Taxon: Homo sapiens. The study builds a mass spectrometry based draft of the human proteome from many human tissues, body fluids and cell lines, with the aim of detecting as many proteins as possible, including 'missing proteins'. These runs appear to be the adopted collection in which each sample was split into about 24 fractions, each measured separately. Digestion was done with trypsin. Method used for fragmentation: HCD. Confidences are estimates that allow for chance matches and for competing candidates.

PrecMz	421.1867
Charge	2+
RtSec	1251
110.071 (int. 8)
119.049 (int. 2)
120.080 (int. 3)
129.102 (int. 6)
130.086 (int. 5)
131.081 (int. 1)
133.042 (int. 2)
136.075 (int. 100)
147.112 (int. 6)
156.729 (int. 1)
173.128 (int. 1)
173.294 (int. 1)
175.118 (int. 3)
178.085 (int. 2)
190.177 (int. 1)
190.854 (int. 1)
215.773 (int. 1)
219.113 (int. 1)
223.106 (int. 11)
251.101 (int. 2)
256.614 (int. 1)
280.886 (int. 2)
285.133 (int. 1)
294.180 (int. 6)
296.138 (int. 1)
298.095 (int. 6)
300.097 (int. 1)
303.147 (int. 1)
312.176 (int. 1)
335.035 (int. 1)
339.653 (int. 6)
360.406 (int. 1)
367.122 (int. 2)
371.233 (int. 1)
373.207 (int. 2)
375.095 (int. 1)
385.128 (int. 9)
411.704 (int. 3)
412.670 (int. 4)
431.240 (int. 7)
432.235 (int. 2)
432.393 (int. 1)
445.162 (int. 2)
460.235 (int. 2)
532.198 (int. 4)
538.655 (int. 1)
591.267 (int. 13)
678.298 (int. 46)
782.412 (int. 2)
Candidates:
  YSC[Carbamidomethyl]HFK (98%)
Modified residues: carbamidomethylation on C3; Bond coverage: 5 of 5; Protein: Prolyl endopeptidase (PREP, P48147); Location: 76-81; Residues whose order the peaks leave open: none
Identified fragments: 110.071 imm(H); 120.080 imm(F); 129.102 y1-H2O; 130.086 y1-NH3; 133.042 imm(C(cam)); 136.075 imm(Y); 147.112 y1; 223.106 a2; 251.101 b2; 285.133 int HF; 294.180 y2; 296.138 y4^2; 298.095 int C[Carbamidomethyl]H; 339.653 y5^2; 385.128 int SC[Carbamidomethyl]H; 412.670 prec-NH3^2; 431.240 y3; 445.162 int C[Carbamidomethyl]HF; 532.198 int SC[Carbamidomethyl]HF; 591.267 y4; 678.298 y5